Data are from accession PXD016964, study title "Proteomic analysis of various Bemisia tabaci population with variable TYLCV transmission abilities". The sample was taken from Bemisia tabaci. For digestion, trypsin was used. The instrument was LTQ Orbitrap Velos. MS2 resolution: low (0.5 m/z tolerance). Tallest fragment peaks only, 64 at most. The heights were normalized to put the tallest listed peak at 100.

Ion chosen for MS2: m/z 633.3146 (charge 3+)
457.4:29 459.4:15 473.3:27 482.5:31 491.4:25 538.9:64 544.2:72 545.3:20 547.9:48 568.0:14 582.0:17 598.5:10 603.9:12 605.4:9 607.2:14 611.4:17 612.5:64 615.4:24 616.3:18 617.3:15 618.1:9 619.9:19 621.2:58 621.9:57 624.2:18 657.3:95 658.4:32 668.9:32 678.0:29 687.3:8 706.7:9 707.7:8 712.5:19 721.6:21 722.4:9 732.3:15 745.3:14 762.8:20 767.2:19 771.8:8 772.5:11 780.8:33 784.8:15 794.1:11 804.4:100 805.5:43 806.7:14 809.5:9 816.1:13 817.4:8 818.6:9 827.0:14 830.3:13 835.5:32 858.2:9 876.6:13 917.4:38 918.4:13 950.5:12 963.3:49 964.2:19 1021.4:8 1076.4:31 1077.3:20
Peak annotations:
457.4	y3
459.4	y7 2+
491.4	b8 2+
538.9	b9-H2O 2+
544.2	y4
545.3	y4 M+1
547.9	b9 2+
621.2	b10 2+
657.3	y5
658.4	y5 M+1
668.9	b11-H2O 2+
678.0	b11 2+
721.6	b12 2+
804.4	y6
805.5	y6 M+1
835.5	y13 2+
917.4	y7
918.4	y7 M+1
Call: EVQEHETQLFLSYFK [99%]
Modified residues: none; Chemical formula: C88H128N20O27; Monoisotopic mass: 1896.9258 Da; Error: -2.0 ppm; Bond coverage: 6 of 14; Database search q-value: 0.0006; Organism: Bemisia tabaci; Order taken from the database: E1-V2, Q3-Q8, Y13-K15